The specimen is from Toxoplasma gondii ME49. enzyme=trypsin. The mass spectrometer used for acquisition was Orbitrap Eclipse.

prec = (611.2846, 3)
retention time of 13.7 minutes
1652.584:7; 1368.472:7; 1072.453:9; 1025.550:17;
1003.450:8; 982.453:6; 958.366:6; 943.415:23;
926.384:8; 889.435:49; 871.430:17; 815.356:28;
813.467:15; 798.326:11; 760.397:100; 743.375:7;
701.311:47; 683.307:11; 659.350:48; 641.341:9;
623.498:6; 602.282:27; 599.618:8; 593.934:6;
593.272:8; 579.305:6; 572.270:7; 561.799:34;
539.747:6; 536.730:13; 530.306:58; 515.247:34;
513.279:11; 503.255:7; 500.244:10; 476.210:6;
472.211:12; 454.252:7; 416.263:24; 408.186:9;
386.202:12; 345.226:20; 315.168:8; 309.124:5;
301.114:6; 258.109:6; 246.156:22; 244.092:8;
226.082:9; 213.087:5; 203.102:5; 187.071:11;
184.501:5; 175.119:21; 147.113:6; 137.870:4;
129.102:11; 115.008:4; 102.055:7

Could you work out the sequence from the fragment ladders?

In neutral form, the 3+ precursor at m/z 611.2846 has a mass of 1830.832 Da.

Series: y; read from: C-terminus; start: water plus a proton (19.018):
y1 175.119: +156.101 = R
y2 246.156: +71.037 = A
y3 345.226: +99.070 = V
y4 416.263: +71.037 = A
y5 530.306: +114.043 = N
y6 659.350: +129.044 = E
y7 760.397: +101.047 = T
y8 889.435: +129.038 = E
Final y -> MH+: 942.40 = a gap, not read here

b series, read from the N-terminus, starting from a proton (1.007):
b ion 315.168: +314.161 = a gap (could be K + W, in either order)
b ion 386.202: +71.034 = A
b ion 515.247: +129.045 = E
b ion 572.270: +57.023 = G
b ion 701.311: +129.041 = E
b ion 815.356: +114.045 = N
b ion 943.415: +128.059 = Q
b ion 1072.453: +129.038 = E

That gives [gap 314.161]AEGENQETENAVAR; these steps do not settle the rest.

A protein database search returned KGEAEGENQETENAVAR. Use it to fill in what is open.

The gap of 314.161 is KGE, calculated 314.159.
Whole peptide: calculated 1830.834 Da, measured 1830.832.

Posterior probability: 0.99
Peak labels:
175.119  y1
246.156  y2
345.226  y3
416.263  y4
530.306  y5
659.350  y6
760.397  y7
889.435  y8
315.168  b3
386.202  b4
515.247  b5
572.270  b6
701.311  b7
815.356  b8
943.415  b9
472.211  b9^2
1072.453  b10
536.730  b10^2
513.279  y5-NH3
641.341  y6-H2O
743.375  y7-NH3
871.430  y8-H2O
500.244  y9-H2O^2
683.307  b7-H2O
798.326  b8-NH3
926.384  b9-NH3
187.071  int. GE
226.082  int. EN-H2O
244.092  int. EN
258.109  int. QE
301.114  int. GEN
102.055  immonium E